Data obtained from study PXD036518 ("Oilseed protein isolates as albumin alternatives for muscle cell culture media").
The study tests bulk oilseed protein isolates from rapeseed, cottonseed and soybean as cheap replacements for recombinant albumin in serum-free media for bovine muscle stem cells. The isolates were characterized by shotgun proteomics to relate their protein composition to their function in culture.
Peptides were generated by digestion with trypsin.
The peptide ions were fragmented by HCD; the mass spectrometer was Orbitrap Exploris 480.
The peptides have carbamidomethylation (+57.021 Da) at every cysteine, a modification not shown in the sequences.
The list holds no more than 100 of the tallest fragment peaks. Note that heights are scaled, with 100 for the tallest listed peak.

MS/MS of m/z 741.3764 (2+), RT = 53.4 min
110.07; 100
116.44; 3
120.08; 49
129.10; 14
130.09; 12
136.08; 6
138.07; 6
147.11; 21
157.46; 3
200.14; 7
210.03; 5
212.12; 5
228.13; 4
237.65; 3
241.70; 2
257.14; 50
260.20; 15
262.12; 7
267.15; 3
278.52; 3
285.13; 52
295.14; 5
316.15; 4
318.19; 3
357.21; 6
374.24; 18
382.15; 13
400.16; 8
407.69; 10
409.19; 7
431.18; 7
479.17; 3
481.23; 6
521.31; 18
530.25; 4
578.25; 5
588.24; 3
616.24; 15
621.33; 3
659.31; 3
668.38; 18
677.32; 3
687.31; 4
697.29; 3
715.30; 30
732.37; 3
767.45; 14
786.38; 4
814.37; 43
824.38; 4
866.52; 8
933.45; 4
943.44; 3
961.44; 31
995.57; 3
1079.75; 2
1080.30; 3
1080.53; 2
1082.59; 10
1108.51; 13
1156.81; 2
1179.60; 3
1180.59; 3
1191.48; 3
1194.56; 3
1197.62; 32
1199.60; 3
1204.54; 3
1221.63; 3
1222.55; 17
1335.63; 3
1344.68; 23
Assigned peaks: H immonium 110.07; F immonium 120.08; y1-H2O 129.10; y1-NH3 130.09; y1 147.11; internal-NI-CO 200.14; internal-NI 228.13; a2 257.14; y2 260.20; internal-FN 262.12; internal-FF-CO 267.15; b2 285.13; internal-FF 295.14; internal-SEV 316.15; y3-NH3 357.21; y3 374.24; b3-H2O 382.15; b3 400.16; b7++ 407.69; internal-FFN 409.19; internal-DSEV 431.18; internal-FDSE 479.17; b8++ 481.23; y4 521.31; a5 588.24; b5 616.24; y5 668.38; a6 687.31; b6-H2O 697.29; b6 715.30; parent-H2O++ 732.37; y6 767.45; a7 786.38; b7 814.37; y7 866.52; a8 933.45; b8-H2O 943.44; b8 961.44; y9 1082.59; b9 1108.51; y10-H2O 1179.60; y10-NH3 1180.59; a10 1194.56; y10 1197.62; b10-H2O 1204.54; b10 1222.55; b11 1335.63; y11 1344.68
Proposed sequence: HFDSEVVFFNIK
P(correct): 99%
Formula: C71H100N16O19; Monoisotopic mass: 1480.7351 Da; Precursor error: +2.1 ppm; Share of listed intensity explained: 90%; Cleavages seen: 10 of 11; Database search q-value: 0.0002; Stretches of unproven order: S4-E5